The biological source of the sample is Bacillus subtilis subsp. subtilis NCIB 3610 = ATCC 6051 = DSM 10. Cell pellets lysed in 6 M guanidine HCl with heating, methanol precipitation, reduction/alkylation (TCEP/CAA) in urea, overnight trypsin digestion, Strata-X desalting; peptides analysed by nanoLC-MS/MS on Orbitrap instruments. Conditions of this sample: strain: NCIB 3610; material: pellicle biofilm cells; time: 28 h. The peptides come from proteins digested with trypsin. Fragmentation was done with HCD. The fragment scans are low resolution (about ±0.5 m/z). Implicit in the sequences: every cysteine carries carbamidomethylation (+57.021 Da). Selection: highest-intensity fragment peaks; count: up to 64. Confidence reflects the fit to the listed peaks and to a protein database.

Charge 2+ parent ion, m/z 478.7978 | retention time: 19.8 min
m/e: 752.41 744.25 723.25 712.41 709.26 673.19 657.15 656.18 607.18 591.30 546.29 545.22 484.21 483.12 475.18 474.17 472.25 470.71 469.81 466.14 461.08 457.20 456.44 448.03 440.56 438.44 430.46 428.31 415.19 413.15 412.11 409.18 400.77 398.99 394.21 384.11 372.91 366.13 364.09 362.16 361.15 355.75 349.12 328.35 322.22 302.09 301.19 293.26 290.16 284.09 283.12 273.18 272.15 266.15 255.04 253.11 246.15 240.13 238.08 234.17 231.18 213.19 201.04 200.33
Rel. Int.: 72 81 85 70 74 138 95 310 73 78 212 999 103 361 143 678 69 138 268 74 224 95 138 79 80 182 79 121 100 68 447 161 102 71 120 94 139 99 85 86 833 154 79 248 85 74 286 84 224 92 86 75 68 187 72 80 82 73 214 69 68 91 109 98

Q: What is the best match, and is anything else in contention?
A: LVAAKLADR, near certain

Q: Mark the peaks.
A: b2 213.19, b3-H2O 266.15, y2-H2O 272.15, y2-NH3 273.18, b3 284.09, y2 290.16, y3 361.15, y3 isotope 362.16, y7^2+ 372.91, b5-NH3 466.14, precursor-H2O^2+ 469.81, y4 474.17, y4 isotope 475.18, b5 483.12, b5 isotope 484.21, y6 673.19, y7 744.25

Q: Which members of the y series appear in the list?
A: y2, y3, y4, y6 and y7.

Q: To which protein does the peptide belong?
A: Subtilin transport ATP-binding protein SpaT (spaT, P33116), residues 554 to 562 (other genes whose proteins hold it: 2).